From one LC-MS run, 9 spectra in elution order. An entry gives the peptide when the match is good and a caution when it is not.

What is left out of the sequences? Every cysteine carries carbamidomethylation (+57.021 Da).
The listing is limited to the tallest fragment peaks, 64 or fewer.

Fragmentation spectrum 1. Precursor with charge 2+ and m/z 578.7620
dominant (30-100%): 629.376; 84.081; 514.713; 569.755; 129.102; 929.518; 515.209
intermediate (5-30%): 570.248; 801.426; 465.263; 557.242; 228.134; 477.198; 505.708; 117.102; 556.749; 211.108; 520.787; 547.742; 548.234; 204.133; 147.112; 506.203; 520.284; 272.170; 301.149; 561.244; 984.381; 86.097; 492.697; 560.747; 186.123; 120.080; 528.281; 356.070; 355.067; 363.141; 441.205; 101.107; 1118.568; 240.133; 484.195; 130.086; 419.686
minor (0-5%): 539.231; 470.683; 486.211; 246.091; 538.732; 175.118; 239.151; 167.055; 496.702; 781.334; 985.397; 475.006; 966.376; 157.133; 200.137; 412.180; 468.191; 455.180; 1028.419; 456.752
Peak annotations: no assignments
Hits: not identified

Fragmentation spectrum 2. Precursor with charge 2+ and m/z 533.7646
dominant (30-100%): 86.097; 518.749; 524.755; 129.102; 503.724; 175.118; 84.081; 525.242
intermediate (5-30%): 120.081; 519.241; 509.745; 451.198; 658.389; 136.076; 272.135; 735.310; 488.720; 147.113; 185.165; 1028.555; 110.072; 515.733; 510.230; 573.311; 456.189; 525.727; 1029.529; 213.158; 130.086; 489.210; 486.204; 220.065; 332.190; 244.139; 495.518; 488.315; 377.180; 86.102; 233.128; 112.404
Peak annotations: no assignments
Hits: unassigned

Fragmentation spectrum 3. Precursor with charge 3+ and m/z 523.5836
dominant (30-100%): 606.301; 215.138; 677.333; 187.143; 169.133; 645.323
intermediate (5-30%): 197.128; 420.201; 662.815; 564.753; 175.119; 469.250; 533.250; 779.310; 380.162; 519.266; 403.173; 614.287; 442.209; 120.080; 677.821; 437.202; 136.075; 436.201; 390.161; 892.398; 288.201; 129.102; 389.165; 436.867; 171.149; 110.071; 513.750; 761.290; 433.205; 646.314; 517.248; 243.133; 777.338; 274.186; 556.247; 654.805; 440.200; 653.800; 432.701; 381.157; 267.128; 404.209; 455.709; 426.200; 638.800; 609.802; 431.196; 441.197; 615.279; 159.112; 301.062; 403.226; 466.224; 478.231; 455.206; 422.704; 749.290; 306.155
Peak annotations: no assignments
Hits: not identified

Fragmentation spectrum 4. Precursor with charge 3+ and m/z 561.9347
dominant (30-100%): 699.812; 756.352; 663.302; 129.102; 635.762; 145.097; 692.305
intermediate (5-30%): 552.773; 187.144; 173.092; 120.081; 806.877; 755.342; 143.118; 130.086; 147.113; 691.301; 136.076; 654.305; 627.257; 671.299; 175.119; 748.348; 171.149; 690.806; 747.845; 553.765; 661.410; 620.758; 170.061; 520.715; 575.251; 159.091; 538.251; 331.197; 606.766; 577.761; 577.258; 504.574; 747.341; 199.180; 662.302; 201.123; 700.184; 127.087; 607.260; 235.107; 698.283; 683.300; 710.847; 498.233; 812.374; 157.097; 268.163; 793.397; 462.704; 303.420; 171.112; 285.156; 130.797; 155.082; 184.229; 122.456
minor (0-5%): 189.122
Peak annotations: no assignments
Hits: no peptide assigned

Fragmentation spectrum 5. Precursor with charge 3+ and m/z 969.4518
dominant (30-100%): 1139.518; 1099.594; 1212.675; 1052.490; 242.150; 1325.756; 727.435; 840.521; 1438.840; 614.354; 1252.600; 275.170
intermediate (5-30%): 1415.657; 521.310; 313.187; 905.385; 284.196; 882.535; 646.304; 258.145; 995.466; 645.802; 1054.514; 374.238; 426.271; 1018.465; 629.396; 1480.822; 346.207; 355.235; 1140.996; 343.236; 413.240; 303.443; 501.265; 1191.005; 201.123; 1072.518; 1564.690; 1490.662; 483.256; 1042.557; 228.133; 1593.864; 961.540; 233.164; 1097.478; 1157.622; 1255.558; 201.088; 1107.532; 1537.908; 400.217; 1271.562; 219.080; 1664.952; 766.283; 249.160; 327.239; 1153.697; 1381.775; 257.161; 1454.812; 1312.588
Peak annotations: no assignments
Hits: unidentified
Several fragments fit a peptide of similar m/z: KGDTVIILGCGPVGLLAQK [z=2] - y2 275.170, y3 346.207, b5 501.265, b6 614.354, y6 629.396, b7 727.435, b8 840.521, y9 882.535, y11 1099.594, y12 1212.675, y13 1325.756, y14 1438.840, b15 1480.822, y15 1537.908

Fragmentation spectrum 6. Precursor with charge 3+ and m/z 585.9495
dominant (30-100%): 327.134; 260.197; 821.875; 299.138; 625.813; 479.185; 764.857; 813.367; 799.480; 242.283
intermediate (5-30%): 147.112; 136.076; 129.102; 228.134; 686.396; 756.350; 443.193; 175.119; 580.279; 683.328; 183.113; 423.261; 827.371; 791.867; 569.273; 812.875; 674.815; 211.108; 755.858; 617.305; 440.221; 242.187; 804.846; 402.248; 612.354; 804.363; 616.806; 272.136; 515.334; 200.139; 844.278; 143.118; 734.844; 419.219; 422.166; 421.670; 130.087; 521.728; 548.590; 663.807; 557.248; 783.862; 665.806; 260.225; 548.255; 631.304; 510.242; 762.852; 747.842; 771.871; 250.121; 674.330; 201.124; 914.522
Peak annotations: no assignments
Hits: no reliable match

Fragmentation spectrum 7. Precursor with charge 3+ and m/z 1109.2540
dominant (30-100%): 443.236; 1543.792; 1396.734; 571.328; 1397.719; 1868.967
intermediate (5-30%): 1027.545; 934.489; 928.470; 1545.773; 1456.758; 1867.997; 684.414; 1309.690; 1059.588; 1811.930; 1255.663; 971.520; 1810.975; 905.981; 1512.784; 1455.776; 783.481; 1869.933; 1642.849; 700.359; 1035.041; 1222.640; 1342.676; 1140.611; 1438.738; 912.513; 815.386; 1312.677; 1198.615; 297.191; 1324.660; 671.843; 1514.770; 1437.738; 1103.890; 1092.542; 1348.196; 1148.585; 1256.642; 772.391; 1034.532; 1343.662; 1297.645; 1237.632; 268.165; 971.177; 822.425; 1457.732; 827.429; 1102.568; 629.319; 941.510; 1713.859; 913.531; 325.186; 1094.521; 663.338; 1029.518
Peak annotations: no assignments
Hits: not identified
Several fragments fit a peptide of similar m/z: SLNGEKADIVLDSIGPAVFSSYFEVLKPNGR [z=3] - y4 443.236, y5 571.328, y6 684.414, b7 700.359, y7 783.481, b8 815.386, b9 928.470, b10 1027.545, y9 1059.588, y11 1309.690, b14 1455.776, b15 1512.784, y13 1543.792, y14 1642.849

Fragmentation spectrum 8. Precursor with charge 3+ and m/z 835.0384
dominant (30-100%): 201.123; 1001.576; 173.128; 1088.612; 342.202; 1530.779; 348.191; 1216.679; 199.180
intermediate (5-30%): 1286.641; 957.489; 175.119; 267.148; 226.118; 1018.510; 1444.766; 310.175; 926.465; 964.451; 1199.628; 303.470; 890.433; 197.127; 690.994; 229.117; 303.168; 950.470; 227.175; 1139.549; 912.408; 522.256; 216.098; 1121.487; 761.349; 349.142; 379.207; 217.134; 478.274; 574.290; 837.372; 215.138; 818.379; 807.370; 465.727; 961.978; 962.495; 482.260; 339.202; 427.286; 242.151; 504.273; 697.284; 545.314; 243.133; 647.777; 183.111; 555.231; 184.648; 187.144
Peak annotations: no assignments
Hits: unassigned
Several fragments fit a peptide of similar m/z: LLDIQSPELAIVFGR [z=2] - y1 175.119, b2 227.175, b3 342.202, y3 379.207, y4 478.274, y9 1001.576, y10 1088.612

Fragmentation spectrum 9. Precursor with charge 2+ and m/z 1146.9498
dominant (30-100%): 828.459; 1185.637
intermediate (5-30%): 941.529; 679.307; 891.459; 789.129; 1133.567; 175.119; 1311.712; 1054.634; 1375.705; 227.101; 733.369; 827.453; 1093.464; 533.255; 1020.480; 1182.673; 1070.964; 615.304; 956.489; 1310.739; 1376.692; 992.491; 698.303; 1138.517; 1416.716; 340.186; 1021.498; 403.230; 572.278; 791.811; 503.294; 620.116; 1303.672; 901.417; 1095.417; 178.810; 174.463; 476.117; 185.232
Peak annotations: no assignments
Hits: unidentified

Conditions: Organism: Bacillus atrophaeus ATCC 9372. Experimental condition: strain: ATCC 9372; material: spores; extract: SDS-PAGE single band, trypsin digest. Protein cleavage by trypsin. What were the spectra measured on? Q Exactive HF.